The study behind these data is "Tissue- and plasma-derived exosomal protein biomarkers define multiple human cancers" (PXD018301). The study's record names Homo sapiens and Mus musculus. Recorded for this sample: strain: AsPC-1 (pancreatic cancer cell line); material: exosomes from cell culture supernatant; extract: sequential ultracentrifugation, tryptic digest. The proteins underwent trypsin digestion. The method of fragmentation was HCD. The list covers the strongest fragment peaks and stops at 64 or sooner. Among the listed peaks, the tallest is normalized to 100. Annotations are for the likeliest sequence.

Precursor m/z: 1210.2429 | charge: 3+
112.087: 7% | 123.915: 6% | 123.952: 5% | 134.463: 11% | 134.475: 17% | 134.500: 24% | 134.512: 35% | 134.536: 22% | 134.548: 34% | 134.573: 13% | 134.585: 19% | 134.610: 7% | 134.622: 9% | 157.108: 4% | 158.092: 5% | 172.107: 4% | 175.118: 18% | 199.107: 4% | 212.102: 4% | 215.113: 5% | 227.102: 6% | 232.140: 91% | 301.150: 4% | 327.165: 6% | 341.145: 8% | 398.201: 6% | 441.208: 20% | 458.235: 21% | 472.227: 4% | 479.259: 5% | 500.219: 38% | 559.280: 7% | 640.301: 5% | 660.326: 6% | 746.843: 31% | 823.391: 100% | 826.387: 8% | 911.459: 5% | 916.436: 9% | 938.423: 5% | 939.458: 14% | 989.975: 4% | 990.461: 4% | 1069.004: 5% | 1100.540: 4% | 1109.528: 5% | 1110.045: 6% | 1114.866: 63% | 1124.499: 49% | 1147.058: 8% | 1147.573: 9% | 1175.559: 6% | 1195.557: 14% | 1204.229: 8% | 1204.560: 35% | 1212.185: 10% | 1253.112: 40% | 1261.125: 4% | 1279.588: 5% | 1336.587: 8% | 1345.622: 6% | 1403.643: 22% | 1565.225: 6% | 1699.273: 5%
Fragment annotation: 112.087 immonium R-NH3 | 157.108 y1-H2O | 158.092 y1-NH3 | 175.118 y1 | 199.107 internal PT | 212.102 internal PN | 215.113 y2-NH3 | 227.102 internal PE | 232.140 y2 | 301.150 internal VNS | 327.165 internal PTQ | 341.145 b7-NH3²⁺ | 441.208 y4-NH3 | 458.235 y4 | 472.227 a5 | 500.219 b5 | 559.280 y5 | 640.301 b12²⁺ | 660.326 y6 | 746.843 y12²⁺ | 823.391 y7 | 826.387 b8 | 916.436 y15²⁺ | 938.423 y8 | 939.458 b9 | 989.975 y16²⁺ | 1069.004 b20²⁺ | 1114.866 y29³⁺ | 1124.499 y9 | 1147.058 b21²⁺ | 1175.559 y20²⁺ | 1204.229 precursor-H2O³⁺ | 1204.560 precursor-NH3³⁺ | 1253.112 b23²⁺ | 1279.588 b12 | 1336.587 y11 | 1345.622 y23²⁺ | 1403.643 b25²⁺ | 1565.225 y27²⁺ | 1699.273 b30²⁺
Top candidate: GNDGRPTQLPNEVNSAFPLERPDWDYTTPEGR - near certain, 99%
Mods: none | Explained intensity: 72% | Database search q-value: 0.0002 | Observed mass: 3627.707 Da | Residues whose order the peaks leave open: G1-D3, G4-R5, P6-Q8, P10-E12, V13-A16, P18-E20, P22-D23, P29-E30